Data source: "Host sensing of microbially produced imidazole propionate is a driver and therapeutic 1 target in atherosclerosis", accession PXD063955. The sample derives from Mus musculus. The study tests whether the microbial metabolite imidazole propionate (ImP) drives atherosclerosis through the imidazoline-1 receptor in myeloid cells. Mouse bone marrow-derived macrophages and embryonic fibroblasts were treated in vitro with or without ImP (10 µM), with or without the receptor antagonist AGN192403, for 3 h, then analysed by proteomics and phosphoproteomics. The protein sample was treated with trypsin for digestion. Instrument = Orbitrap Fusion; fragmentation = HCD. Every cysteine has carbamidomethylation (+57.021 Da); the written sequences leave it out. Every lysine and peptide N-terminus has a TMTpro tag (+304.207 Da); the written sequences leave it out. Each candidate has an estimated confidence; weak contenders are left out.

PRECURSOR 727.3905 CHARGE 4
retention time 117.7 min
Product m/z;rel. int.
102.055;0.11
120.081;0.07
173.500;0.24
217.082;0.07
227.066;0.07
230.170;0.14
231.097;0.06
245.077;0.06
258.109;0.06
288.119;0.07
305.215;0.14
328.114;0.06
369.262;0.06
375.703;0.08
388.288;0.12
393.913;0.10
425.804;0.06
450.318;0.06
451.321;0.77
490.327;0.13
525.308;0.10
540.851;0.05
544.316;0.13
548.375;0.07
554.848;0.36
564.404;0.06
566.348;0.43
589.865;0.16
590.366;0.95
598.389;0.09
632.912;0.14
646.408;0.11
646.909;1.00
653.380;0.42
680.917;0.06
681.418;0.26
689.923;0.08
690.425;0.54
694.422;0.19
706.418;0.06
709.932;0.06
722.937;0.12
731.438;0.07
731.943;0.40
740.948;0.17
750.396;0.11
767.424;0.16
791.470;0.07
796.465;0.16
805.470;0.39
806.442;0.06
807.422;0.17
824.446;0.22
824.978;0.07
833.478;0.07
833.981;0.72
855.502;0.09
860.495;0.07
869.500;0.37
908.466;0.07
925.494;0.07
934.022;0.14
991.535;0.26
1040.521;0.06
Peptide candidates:
1. KLEEALSTEGAEDTGNSDK - secure
Mods: only the fixed ones
Monoisotopic mass: 2905.5338 Da
Precursor error: -0.3 ppm
Share of listed intensity explained: 79%
Bonds covered: 18 of 18
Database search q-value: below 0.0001
Species: Mus musculus
Observed mass: 2905.533 Da
Assigned peaks:
ion	m/z
y(1)	451.321
y(2)	566.348
y(3)	653.380
y(4)	767.424
y(5)	824.446
y(6)	925.494
y(7)	1040.521
b(1)++	369.262
b(2)++	425.804
b(3)++	490.327
b(4)++	554.848
b(5)++	590.366
b(6)++	646.909
b(7)++	690.425
b(8)++	740.948
b(9)++	805.470
b(10)++	833.981
b(11)++	869.500
b(12)++	934.022
b(13)++	991.535
y(4)-NH3	750.396
y(4)-NH3++	375.703
y(5)-H2O	806.442
y(5)-NH3	807.422
y(6)-NH3	908.466
b(7)-H2O++	681.418
b(8)-H2O++	731.943
b(9)-H2O++	796.465
b(10)-H2O++	824.978
b(11)-H2O++	860.495
internal DT	217.082
internal ED-H2O	227.066
internal TE	231.097
internal ED	245.077
internal EGA	258.109
internal TEG	288.119
imm(E)	102.055
intact tag	305.215